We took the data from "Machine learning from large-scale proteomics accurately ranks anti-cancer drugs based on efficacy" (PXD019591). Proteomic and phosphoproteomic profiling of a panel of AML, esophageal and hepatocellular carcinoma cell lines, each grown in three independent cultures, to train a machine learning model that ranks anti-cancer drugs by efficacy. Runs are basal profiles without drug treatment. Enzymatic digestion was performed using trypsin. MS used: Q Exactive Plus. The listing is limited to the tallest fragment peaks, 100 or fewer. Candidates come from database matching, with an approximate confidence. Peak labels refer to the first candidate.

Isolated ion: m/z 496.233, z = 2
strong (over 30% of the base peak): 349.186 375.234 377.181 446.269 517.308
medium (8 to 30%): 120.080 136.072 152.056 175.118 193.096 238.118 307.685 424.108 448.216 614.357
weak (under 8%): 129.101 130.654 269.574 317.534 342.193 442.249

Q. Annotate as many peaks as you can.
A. 175.118 y1 +R, 375.234 y3 +SL, 446.269 y4 +A, 517.308 y5 +A, 614.357 y6 +P, 307.685 y6^2, 342.193 y7-98^2, 193.096 b2-18, 377.181 b4-98, 448.216 b5-98

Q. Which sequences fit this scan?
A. [Gln->pyro-Glu]-QVS[Phospho]PAASLR [very strong, 99%]

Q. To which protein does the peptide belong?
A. Protein TASOR 2 (TASOR2, Q5VWN6), residues 1085 to 1093.

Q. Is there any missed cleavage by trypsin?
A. No.